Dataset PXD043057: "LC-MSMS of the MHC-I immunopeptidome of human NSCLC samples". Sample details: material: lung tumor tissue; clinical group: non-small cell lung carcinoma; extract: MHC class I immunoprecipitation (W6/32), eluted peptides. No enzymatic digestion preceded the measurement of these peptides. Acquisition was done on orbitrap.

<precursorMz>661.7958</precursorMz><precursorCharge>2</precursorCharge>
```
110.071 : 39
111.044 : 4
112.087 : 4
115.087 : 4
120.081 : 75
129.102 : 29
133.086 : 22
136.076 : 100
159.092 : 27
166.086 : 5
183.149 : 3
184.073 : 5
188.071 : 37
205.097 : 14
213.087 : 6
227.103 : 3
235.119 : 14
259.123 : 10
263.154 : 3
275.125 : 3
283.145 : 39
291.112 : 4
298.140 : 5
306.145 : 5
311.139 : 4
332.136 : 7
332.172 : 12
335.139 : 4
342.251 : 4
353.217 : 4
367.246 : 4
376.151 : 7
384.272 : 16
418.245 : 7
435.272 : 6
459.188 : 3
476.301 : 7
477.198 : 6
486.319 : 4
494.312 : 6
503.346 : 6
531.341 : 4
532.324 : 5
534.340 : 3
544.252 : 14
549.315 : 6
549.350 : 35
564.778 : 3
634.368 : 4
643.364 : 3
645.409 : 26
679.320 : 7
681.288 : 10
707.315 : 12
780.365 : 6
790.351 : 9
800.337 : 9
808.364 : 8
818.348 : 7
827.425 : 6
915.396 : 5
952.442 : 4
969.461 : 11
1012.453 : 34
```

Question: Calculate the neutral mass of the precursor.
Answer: Using (m/z − 1.00728) × 2, the mass is 1321.577 Da.

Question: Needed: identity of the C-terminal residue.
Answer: W (tryptophan).

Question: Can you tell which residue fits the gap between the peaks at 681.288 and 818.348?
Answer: For a gap of 137.060, the match is histidine (H), with residue mass 137.059.

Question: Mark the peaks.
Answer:
* 205.097 = y1 +W
* 306.145 = y2 +T
* 681.288 = y5 +PDY
* 818.348 = y6 +H
* 915.396 = y7 +P
* 1012.453 = y8 +P
* 311.139 = b2 +FY
* 800.337 = y6-H2O
* 283.145 = a2
* 213.087 = int PD
* 235.119 = int PH
* 332.172 = int PPH
* 376.151 = int PDY
* 477.198 = int PDYT
* 544.252 = int PPHPD
* 707.315 = int PPHPDY
* 110.071 = imm(H)
* 120.081 = imm(F)
* 136.076 = imm(Y)
* 159.092 = imm(W)

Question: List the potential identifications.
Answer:
  FYPPHPDYTW (99%)

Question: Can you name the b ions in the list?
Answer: b2.

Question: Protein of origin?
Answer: Procollagen galactosyltransferase 1 (COLGALT1, Q8NBJ5), residues 252 to 261.

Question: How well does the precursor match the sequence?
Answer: +0.2 ppm, based on a calculated m/z of 661.7957.